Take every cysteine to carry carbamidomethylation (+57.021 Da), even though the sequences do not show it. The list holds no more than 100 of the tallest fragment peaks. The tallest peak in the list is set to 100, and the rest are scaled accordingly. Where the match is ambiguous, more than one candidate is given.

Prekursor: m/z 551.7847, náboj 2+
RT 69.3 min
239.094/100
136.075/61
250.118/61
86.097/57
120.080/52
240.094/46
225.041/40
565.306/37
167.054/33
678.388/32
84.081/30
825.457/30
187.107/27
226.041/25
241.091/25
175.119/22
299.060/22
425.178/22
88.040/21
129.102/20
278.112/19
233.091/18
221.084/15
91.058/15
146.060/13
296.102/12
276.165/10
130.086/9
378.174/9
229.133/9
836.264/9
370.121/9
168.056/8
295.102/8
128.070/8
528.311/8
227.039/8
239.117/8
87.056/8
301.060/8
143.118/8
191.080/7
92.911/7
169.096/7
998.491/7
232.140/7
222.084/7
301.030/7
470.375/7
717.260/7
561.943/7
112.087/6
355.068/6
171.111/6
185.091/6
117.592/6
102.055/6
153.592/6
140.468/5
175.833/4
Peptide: NYFLGLYGR (0.99)
Explained intensity: 38%
Bonds covered: 5 of 8
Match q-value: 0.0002
Protein: Pyruvate carboxylase subunit B (pycB, A0A0K2G978)
Location: 408-416
Measured neutral mass: 1101.555 Da
Order taken from the database: N1-Y2, G5-Y7
Fragment assignments: 86.097 -> Imm-L/I | 87.056 -> a1 | 112.087 -> Imm-R-17 | 120.080 -> Imm-F | 136.075 -> Imm-Y | 175.119 -> y1 | 232.140 -> y2 | 250.118 -> a2 | 278.112 -> b2 | 378.174 -> y3-17 | 425.178 -> b3 | 565.306 -> y5 | 678.388 -> y6 | 825.457 -> y7

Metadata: The sample is from Nitrospira moscoviensis. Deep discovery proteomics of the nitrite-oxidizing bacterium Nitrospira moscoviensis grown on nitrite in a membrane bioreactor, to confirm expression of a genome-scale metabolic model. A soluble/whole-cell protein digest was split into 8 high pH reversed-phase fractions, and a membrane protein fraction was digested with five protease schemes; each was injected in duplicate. Conditions of this sample: run type: fraction series; strain: M-1; genome: NZ_CP011801.1; material: cells; medium: NOB mineral salts medium with nitrite; setting: membrane bioreactor, steady state; extract: soluble protein fraction, high pH reversed-phase fractionated; fraction: high pH fraction 5. Peptides were generated by digestion with trypsin. For these measurements the instrument was Q Exactive.